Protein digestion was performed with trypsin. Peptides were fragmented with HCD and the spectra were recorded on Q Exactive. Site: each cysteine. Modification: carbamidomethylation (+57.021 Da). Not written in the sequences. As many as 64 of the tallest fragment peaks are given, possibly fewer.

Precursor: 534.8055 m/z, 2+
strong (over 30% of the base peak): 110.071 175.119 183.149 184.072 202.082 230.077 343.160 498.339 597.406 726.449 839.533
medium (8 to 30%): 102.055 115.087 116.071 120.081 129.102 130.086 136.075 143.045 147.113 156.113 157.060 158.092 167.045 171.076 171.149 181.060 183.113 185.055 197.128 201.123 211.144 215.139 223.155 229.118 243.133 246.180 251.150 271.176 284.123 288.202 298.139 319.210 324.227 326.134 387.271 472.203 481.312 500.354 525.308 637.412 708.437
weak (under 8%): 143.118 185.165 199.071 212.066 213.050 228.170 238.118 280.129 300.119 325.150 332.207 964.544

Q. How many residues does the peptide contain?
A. 9 amino acid residues.

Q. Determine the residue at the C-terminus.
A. Arginine (R).

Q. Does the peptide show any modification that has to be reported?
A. No, none to report.

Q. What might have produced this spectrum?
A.
#1 NDIEVPILR 0.99

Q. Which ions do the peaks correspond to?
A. y1 = 175.119, y2 = 288.202, y4 = 498.339, y5 = 597.406, y6 = 726.449, y7 = 839.533, b2 = 230.077, b3 = 343.160, b4 = 472.203, y1-NH3 = 158.092, y2-NH3 = 271.176, y4-NH3 = 481.312, y6-H2O = 708.437, b2-H2O = 212.066, b2-NH3 = 213.050, b3-H2O = 325.150, b3-NH3 = 326.134, a2 = 202.082, internal PI-CO = 183.149, internal VP = 197.128, internal DI-CO = 201.123, internal PI = 211.144, internal IE-CO = 215.139, internal DI = 229.118, internal IE = 243.133, internal PIL = 324.227, E immonium = 102.055

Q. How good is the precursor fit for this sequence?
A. A theoretical m/z of 534.8060 puts the error at -1.0 ppm.